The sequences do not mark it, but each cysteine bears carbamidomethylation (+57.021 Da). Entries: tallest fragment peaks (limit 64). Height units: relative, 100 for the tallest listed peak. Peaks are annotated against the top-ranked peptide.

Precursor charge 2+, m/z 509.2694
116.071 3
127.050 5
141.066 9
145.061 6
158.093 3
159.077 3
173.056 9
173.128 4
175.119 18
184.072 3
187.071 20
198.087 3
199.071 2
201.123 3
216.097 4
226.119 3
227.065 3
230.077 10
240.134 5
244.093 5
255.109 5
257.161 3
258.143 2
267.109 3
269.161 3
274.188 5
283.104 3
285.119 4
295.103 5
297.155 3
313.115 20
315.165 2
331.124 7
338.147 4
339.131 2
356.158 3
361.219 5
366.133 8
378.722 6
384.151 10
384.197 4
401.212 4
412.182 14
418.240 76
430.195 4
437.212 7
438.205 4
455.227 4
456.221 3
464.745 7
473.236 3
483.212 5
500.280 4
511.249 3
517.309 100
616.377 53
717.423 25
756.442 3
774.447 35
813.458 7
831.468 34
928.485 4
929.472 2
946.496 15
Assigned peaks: 175.119 = y1 +R | 274.188 = y2 +V | 361.219 = y3 +S | 418.240 = y4 +G | 517.309 = y5 +V | 616.377 = y6 +V | 717.423 = y7 +T | 774.447 = y8 +G | 831.468 = y9 +G | 946.496 = y10 +N[+0.9840] | 187.071 = b2 +AN[+0.9840] | 244.093 = b3 +G | 158.093 = y1-NH3 | 257.161 = y2-NH3 | 401.212 = y4-NH3 | 500.280 = y5-NH3 | 756.442 = y8-H2O | 378.722 = y8-H2O(2+) | 813.458 = y9-H2O | 928.485 = y10-H2O | 929.472 = y10-NH3 | 464.745 = y10-H2O(2+) | 227.065 = b3-NH3 | 283.104 = b4-H2O | 384.151 = b5-H2O | 159.077 = a2 | 216.097 = a3 | 127.050 = internal GS-H2O | 145.061 = internal GS | 173.056 = internal N[+0.9840]G | 173.128 = internal TV-CO | 201.123 = internal TV | 230.077 = internal N[+0.9840]GG | 240.134 = internal GTV-H2O | 258.143 = internal GTV | 315.165 = internal GGTV | 331.124 = internal N[+0.9840]GGT
First choice: AN[+0.9840]GGTVVGSVR (very strong)
PTMs: deamidation on N2
Theoretical neutral mass: 1016.5251 Da
Precursor error: -0.8 ppm
Matched intensity: 80%
Protein match: ABC-type transporter, periplasmic component (Rmet_3518, Q1LHI6)
Residues: 192-202
Neutral mass: 1016.524 Da

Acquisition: The material is from Cupriavidus metallidurans CH34. Digestion of the proteins employed trypsin. Setup: Orbitrap Exploris 480, HCD.